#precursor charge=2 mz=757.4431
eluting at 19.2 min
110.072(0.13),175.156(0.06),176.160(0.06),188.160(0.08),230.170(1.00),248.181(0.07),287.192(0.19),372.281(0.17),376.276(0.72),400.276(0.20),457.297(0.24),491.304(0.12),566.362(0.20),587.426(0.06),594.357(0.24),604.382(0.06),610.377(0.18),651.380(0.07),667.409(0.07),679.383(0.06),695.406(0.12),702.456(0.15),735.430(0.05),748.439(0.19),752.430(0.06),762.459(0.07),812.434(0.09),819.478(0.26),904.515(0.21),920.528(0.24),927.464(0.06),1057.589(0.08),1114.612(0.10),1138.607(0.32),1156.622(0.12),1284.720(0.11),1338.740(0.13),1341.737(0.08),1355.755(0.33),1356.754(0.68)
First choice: [+229.1629]-GLGHTGGTLDK[+229.1629]
Reliability: near certain
Theoretical neutral mass: 1512.8666 Da
Mass error: +3.3 ppm
Matched intensity: 65%
Bond coverage: 9 of 10
Species: Homo sapiens
Stretches of unproven order: G7-T8
Fragment annotation: 110.072 = H immonium; 230.170 = tag ion; 287.192 = b1+; 372.281 = a2+; 376.276 = y1+; 400.276 = b2+; 457.297 = b3+; 491.304 = y2+; 566.362 = a4+; 594.357 = b4+; 604.382 = y3+; 667.409 = a5+; 695.406 = b5+; 748.439 = precursor-H2O++; 752.430 = b6+; 762.459 = y5+; 819.478 = y6+; 920.528 = y7+; 1057.589 = y8+; 1114.612 = y9+; 1138.607 = b10+

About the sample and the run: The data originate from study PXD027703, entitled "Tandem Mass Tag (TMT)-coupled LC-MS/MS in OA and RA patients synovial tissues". Sample source (organism): Homo sapiens. Recorded for this sample: run type: fraction series; material: synovial tissue; mixed groups: rheumatoid arthritis pools and osteoarthritis pools; extract: high pH reversed-phase peptide fraction. Proteolytic enzyme: trypsin. Acquired on Q Exactive with HCD.